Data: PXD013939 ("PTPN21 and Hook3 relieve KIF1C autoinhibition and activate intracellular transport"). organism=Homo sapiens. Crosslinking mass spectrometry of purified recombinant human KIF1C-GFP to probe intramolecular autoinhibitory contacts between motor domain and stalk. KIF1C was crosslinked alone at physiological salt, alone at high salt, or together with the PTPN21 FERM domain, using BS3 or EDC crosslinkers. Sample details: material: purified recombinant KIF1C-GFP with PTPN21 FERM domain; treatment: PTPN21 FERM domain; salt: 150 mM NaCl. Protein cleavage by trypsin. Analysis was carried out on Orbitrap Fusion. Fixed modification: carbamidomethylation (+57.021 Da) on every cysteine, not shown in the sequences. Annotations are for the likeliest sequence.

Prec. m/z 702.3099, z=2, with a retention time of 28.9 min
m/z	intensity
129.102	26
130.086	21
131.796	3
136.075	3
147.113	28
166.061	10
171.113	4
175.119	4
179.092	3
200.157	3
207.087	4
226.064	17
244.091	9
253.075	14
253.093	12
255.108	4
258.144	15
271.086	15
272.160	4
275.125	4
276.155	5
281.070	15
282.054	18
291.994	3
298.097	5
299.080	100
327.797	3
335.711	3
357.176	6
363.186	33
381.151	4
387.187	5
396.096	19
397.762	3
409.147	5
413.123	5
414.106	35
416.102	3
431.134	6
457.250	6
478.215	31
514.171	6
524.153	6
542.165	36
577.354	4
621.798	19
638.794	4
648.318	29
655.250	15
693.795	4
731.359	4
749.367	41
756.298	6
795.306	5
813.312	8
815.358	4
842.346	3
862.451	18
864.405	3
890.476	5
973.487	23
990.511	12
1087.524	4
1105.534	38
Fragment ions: -
Call: not identified